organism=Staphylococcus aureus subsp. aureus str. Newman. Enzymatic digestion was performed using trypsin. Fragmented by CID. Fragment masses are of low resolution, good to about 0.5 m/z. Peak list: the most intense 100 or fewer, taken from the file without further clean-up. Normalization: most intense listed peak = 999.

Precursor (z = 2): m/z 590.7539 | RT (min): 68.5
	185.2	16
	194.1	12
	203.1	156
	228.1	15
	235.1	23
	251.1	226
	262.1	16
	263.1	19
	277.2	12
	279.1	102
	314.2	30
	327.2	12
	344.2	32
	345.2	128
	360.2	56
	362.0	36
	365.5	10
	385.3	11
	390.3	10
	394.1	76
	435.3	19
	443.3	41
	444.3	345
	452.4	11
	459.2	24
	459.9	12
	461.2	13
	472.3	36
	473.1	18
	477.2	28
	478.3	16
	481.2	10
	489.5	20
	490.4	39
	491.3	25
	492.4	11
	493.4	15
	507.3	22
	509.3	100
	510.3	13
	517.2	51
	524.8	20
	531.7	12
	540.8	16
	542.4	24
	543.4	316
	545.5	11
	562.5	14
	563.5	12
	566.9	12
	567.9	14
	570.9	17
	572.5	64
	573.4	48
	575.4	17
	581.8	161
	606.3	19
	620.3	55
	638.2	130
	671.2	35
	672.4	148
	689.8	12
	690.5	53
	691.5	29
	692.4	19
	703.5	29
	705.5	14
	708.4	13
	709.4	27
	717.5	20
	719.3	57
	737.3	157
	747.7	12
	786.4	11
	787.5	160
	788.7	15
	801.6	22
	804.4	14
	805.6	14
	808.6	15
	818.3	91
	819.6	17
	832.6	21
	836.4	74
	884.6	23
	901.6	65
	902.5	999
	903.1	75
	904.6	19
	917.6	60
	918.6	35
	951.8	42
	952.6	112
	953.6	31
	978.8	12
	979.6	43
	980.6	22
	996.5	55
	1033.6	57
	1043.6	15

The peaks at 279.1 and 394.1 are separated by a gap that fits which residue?
Measured gap 115.0 versus residue mass 115.0: a match to aspartate (D).

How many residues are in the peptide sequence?
Its length is 9 residues.

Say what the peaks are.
{"345.2": "y2 +C[+57.0215]R[+10.0083]", "444.3": "y3 +V", "543.4": "y4 +V", "672.4": "y5 +E", "787.5": "y6 +D", "902.5": "y7 +D", "1033.6": "y8 +M", "517.2": "y8 2+", "279.1": "b2 +FM", "394.1": "b3 +D", "509.3": "b4 +D", "638.2": "b5 +E", "737.3": "b6 +V", "836.4": "b7 +V", "996.5": "b8 +C[+57.0215]", "620.3": "b5-H2O", "719.3": "b6-H2O", "818.3": "b7-H2O", "251.1": "a2", "709.4": "a6", "581.8": "p-H2O 2+", "510.3": "b4 isotope"}

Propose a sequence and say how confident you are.
* FMDDEVVC[+57.0215]R[+10.0083] (99%)

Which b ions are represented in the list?
b2, b3, b4, b5, b6, b7 and b8.

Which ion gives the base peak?
The m/z 902.5 peak is y7, meaning the last 7 residues (DDEVVCR), charge 1+.